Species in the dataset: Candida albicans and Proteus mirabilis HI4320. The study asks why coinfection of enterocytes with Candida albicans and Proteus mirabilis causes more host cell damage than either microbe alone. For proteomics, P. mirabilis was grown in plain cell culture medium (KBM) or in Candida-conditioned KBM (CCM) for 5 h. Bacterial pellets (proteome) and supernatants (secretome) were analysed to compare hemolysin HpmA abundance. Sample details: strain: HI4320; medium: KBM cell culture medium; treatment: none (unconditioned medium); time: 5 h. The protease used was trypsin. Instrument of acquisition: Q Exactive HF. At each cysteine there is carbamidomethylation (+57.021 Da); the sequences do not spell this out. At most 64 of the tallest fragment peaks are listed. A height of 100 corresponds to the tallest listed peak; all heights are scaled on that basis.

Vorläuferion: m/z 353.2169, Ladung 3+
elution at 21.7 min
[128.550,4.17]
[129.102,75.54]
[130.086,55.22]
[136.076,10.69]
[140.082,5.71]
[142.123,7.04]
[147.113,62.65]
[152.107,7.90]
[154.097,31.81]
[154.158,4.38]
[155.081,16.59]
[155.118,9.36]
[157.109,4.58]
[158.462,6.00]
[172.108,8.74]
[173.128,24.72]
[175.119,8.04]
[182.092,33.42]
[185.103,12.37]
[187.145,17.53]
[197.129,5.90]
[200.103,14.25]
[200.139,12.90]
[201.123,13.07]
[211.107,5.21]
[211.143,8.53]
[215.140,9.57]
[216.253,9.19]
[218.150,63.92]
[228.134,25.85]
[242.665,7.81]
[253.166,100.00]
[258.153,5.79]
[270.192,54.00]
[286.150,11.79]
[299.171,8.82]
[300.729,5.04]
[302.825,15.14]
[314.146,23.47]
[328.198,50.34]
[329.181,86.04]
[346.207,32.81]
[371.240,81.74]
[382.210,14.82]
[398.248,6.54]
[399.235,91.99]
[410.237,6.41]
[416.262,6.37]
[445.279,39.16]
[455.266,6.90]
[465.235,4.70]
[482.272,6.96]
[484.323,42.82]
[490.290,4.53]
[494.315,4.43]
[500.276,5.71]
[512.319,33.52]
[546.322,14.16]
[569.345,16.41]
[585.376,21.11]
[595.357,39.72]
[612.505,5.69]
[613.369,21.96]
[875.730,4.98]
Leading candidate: IRELTVQAK, almost certain, 99%
Chemical formula: C46H84N14O14 | Calculated mass: 1056.6291 Da | Intensity explained: 76% | Bonds covered: 7 of 8 | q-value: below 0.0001 | Observed mass: 1056.629 Da | Order taken from the database: I1-R2
Peak assignments: y1 at 147.113, y2 at 218.150, y3 at 346.207, y4 at 445.279, y5 at 546.322, b2 at 270.192, b3 at 399.235, b4 at 512.319, b5 at 613.369, y1-H2O at 129.102, y1-NH3 at 130.086, y2-H2O at 200.139, y2-NH3 at 201.123, y3-H2O at 328.198, y3-NH3 at 329.181, b2-NH3 at 253.166, b3-NH3 at 382.210, b5-H2O at 595.357, a3 at 371.240, a4 at 484.323, a5 at 585.376, QA-CO internal at 172.108, LT-CO internal at 187.145, LT-H2O internal at 197.129, QA internal at 200.103, LT internal at 215.140, VQ internal at 228.134, RE internal at 286.150, VQA internal at 299.171